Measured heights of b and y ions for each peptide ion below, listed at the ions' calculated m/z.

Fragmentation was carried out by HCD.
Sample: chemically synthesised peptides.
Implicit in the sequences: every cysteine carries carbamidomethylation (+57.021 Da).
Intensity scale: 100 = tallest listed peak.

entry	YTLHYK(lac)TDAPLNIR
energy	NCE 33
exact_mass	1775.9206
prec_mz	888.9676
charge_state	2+
     Ion m/z         Int.          ion
======================================
     175.119           14           y1
     265.118            8           b2
     288.203            4           y2
     402.246            4           y3
     515.261           25           b4
     612.383           20           y5
     631.841            2        y10^2
     678.325           15           b5
     683.420           72           y6
     700.370           47        y11^2
     756.912            7        y12^2
     798.447           18           y7
     807.436            4        y13^2
     878.441           10           b6
     899.495           42           y8
     979.488            2           b7
    1094.515            8           b8
    1099.611           70           y9
    1165.552            8           b9
    1262.674          100          y10
    1399.733           19          y11
    1512.817            3          y12

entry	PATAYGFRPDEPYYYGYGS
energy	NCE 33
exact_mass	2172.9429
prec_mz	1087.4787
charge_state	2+
     Ion m/z         Int.          ion
======================================
     163.071           24           y2
     169.097           54           b2
     270.145           51           b3
     326.135           25           y3
     341.182           37           b4
     383.156           12           y4
     538.762           11        b10^2
     546.219           24           y5
     603.283           26        b11^2
     651.809           35        b12^2
     733.341           37        b13^2
     814.873            7        b14^2
     864.436           67           b8
     896.404            8        b15^2
     969.399           10           y8
    1076.516          100          b10
    1205.559           92          b11
    1465.675           67          b13
    1628.738           51          b14
    1670.712           27          y14
    1833.776           13          y15
    1848.823           19          b16

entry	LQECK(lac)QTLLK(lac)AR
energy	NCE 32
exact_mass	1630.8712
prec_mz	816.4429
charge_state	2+
     Ion m/z         Int.          ion
======================================
     175.119          100           y1
     242.150           98           b2
     246.156           39           y2
     371.193           30           b3
     446.272           58           y3
     480.726            8         b7^2
     531.223            5           b4
     551.335            5         y8^2
     559.356           51           y4
     593.810            3         b9^2
     672.440           28           y5
     695.872            2        y10^2
     731.339           11           b5
     759.901            2        y11^2
     773.488           51           y6
     859.398            1           b6
     901.547           59           y7
     960.445            5           b7
    1073.530            7           b8
    1101.663           36           y8

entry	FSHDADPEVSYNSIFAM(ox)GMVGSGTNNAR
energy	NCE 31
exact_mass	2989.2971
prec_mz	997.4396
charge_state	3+
     Ion m/z         Int.          ion
======================================
     175.119           24           y1
     235.108            4           b2
     246.156            8           y2
     360.199            5           y3
     372.167            9           b3
     385.659            2         b7^2
     474.242           10           y4
     487.194           11           b4
     499.714            5         b9^2
     532.251            1        y11^2
     543.230            1        b10^2
     558.231           11           b5
     575.290           10           y5
     605.769            3        y12^2
     624.762            3        b11^2
     632.311           25           y6
     641.287            3        y13^2
     673.258           49           b6
     681.784           10        b12^2
     714.822            5        y14^2
     719.343           29           y7
     725.299           15        b13^2
     776.365          100           y8
     781.842            1        b14^2
     855.376            3        b15^2
     875.433           65           y9
     890.894            6        b16^2
     899.353           17           b8
     953.433            5        y18^2
     964.412            3        b17^2
     992.923            2        b18^2
    1006.473           15          y10
    1046.483            7        y20^2
    1063.495           59          y11
    1085.453           17          b10
    1107.977            2        b20^2
    1159.531            6        y22^2
    1208.515            2        b23^2
    1210.530           13          y12
    1248.517            7          b11
    1281.567           18          y13
    1362.560            6          b12
    1428.636           15          y14
    1449.592            4          b13
    1541.720            1          y15
    1562.676            3          b14
    1709.744            2          b15
    1742.795            1          y17
    1780.781            3          b16